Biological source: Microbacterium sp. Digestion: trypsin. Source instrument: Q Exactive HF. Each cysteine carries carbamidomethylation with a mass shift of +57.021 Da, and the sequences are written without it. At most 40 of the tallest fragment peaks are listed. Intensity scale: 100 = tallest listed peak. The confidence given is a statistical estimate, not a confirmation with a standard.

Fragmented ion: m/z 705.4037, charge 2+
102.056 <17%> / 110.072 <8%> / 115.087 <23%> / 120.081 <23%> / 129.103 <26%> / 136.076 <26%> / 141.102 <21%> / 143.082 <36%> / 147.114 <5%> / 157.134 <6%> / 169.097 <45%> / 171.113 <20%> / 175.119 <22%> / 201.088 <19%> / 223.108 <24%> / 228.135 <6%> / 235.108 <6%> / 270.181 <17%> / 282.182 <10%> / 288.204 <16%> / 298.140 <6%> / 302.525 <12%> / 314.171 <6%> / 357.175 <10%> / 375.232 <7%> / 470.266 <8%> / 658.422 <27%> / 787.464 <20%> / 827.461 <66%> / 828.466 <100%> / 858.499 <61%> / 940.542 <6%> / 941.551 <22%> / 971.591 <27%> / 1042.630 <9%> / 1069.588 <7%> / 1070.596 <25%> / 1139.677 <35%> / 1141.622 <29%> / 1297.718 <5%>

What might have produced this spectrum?
IGVAEIPEALELR
Chance of being right: 85%
Alternatives: LGVAEIPEALELR (confidence 10%)
Mass alone cannot separate the I and L versions.

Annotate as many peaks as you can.
y7 827.46 | y1 175.12 | b2 171.11 | E immonium 102.06 | b3 270.18 | y2 288.20 | b5 470.27 | y9 1069.59 | y8 940.54